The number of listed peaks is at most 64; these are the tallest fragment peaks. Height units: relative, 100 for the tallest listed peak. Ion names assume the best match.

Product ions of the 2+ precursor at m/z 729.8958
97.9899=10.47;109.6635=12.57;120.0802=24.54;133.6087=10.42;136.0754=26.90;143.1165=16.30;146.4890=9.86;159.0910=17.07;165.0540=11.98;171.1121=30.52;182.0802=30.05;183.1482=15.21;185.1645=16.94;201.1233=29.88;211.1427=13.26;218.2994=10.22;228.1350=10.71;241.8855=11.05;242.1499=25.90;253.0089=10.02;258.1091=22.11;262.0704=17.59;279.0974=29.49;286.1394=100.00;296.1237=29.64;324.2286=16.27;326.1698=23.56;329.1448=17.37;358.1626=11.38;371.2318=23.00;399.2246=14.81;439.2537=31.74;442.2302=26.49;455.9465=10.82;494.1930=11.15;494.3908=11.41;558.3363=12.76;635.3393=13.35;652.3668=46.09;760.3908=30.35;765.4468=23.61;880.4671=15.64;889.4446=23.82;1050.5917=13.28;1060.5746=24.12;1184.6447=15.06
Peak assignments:
* 136.0754 = Imm-Y
* 143.1165 = a2
* 171.1121 = b2
* 182.0802 = y1
* 279.0974 = y2-NH3
* 286.1394 = b3
* 296.1237 = y2
* 324.2286 = IPL internal
* 326.1698 = DIP internal
* 329.1448 = DNV internal
* 399.2246 = b4
* 439.2537 = LDIP internal
* 442.2302 = LDNV internal
* 652.3668 = PLLDNV internal
* 1050.5917 = b10
* 1060.5746 = y9
Rank 1: GLDIPLLDNVINY 99%
Modified residues: none; Molecular formula: C67H107N15O21; Precursor mass error: +0.3 ppm; Share of listed intensity explained: 50%; Bond coverage: 6 of 12; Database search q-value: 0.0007; Observed mass: 1457.777 Da; Order not shown by the fragments: G1-L2, P5-V10

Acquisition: The biological source of the sample is Homo sapiens. Conditions of this sample: strain: HEK293T; material: cells; genotype: overexpression of FLAG-tagged LARS; extract: anti-FLAG affinity purification, in-gel digest of LARS band. The protease here was trypsin. Measured on Orbitrap Eclipse.